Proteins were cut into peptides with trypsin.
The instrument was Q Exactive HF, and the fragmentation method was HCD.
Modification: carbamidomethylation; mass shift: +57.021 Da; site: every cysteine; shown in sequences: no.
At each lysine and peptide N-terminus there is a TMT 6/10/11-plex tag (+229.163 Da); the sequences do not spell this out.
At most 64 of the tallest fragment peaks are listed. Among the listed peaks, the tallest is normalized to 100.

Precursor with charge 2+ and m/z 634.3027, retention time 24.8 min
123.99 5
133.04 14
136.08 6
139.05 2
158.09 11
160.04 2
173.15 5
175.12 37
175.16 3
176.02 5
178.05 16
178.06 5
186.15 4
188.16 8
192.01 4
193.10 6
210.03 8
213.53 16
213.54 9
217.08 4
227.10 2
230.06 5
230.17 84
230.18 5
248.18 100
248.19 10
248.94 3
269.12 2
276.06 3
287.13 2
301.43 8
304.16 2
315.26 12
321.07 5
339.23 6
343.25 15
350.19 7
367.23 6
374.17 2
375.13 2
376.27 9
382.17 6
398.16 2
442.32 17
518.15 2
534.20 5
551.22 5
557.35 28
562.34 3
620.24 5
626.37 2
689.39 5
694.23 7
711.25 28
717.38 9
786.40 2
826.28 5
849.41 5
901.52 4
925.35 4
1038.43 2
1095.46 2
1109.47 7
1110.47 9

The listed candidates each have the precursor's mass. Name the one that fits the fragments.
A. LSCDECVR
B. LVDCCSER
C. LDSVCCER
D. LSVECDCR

B, sequence LVDCCSER.

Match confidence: 99%
Peak annotations: 175.12 y1; 304.16 y2; 551.22 y4; 711.25 y5; 826.28 y6; 925.35 y7; 343.25 b1; 442.32 b2; 557.35 b3; 717.38 b4; 158.09 y1-NH3; 287.13 y2-NH3; 374.17 y3-NH3; 534.20 y4-NH3; 694.23 y5-NH3; 315.26 a1; 689.39 a4; 375.13 internal VDC; 133.04 imm C(cam); 230.17 cleaved tag